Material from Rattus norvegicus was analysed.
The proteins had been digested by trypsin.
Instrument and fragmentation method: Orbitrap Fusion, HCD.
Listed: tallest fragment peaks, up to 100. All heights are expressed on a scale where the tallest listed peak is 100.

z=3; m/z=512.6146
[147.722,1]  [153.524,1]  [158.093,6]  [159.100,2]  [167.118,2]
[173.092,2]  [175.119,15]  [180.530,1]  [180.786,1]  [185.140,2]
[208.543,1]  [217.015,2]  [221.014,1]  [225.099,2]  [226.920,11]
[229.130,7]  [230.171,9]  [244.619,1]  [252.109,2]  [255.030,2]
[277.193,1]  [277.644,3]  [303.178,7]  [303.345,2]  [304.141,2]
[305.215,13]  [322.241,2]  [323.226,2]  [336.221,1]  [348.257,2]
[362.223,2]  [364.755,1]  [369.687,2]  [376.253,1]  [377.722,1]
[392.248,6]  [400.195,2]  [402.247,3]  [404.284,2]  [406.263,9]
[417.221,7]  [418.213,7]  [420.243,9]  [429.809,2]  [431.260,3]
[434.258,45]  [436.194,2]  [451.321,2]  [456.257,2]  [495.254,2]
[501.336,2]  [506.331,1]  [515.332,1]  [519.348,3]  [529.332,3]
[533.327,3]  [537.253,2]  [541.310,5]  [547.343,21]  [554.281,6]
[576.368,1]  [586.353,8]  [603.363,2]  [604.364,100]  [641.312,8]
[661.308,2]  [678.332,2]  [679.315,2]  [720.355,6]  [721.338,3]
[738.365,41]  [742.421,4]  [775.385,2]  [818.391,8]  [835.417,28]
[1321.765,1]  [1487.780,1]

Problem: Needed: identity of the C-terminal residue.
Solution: That is arginine (R).

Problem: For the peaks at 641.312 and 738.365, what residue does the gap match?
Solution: Taking the difference yields 97.053, in agreement with proline (P), residue mass 97.053.

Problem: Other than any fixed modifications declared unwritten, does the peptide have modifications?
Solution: Yes. Reportable: a TMTpro tag on the N-terminus.

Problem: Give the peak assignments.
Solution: 158.093 y1-NH3; 175.119 y1; 225.099 internal-SH; 252.109 internal-HN; 277.644 y5++; 303.178 y3; 305.215 whole tag; 369.687 y7++; 400.195 y4-NH3; 406.263 a1; 417.221 y4; 418.213 y8++; 434.258 b1; 436.194 internal-PSHN; 495.254 y10++; 519.348 a2; 529.332 b2-H2O; 537.253 y5-NH3; 547.343 b2; 554.281 y5; 576.368 a3; 586.353 b3-H2O; 604.364 b3; 641.312 y6; 720.355 y7-H2O; 721.338 y7-NH3; 738.365 y7; 818.391 y8-NH3; 835.417 y8

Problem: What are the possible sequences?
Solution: (tmtpro)-ELGPPPSHNAGR
Certainty: 99%

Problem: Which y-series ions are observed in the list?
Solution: y1, y3, y4, y5, y6, y7, y8 and y10.

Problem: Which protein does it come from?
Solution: Solute carrier family 41 member (Slc41a3, A0A8I6A7H0), residues 66 to 77.

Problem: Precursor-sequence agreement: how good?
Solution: Error +2.8 ppm vs. calculated m/z 512.6132.